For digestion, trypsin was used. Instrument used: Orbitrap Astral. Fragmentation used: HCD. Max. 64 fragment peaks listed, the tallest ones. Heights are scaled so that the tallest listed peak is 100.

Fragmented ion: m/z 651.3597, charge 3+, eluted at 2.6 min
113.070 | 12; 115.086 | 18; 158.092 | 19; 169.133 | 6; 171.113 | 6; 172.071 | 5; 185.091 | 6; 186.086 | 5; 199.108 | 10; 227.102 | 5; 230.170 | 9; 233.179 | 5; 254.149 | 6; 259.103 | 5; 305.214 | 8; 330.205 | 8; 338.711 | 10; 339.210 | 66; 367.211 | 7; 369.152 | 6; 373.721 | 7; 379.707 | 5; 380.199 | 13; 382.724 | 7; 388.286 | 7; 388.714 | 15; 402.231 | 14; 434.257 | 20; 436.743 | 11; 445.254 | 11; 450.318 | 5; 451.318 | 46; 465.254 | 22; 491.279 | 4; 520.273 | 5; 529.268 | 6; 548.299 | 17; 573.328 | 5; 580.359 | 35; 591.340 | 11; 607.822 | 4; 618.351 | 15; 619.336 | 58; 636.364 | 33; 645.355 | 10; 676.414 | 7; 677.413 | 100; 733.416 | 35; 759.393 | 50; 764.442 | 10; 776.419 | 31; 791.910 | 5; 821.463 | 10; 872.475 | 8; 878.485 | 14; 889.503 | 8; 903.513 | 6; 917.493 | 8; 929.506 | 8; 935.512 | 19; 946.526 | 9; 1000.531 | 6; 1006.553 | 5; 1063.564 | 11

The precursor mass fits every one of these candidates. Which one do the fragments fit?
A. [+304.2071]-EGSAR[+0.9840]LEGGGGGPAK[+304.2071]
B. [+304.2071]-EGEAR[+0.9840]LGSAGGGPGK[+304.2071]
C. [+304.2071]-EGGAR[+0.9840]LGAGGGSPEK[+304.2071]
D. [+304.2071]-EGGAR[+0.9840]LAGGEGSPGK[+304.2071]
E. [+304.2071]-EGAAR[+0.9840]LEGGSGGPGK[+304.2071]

Answer: C
The b and y ions that match come to 3 for A, 3 for B, 20 for C, 12 for D and 4 for E.

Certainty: 0.90
Peak labels: 171.113: internal LG, 172.071: internal GGG, 185.091: internal SP, 186.086: internal GGA, 199.108: internal PE-CO, 227.102: internal PE, 259.103: internal GGGS, 305.214: whole tag, 330.205: y_3-H2O(2+), 339.210: y_3(2+), 373.721: y_4-H2O(2+), 379.707: b_5-H2O(2+), 380.199: b_5-NH3(2+), 382.724: y_4(2+), 388.714: b_5(2+), 402.231: y_5-H2O(2+), 434.257: b_1, 436.743: b_6-NH3(2+), 445.254: b_6(2+), 451.318: y_1, 465.254: b_7-NH3(2+), 491.279: b_2, 548.299: b_3, 580.359: y_2, 591.340: a_4, 619.336: b_4, 645.355: precursor-H2O(3+), 677.413: y_3, 759.393: b_5-NH3, 764.442: y_4, 776.419: b_5, 821.463: y_5, 872.475: b_6-NH3, 878.485: y_6, 889.503: b_6, 917.493: y_7-H2O, 929.506: b_7-NH3, 935.512: y_7, 946.526: b_7, 1000.531: b_8-NH3, 1006.553: y_8, 1063.564: y_9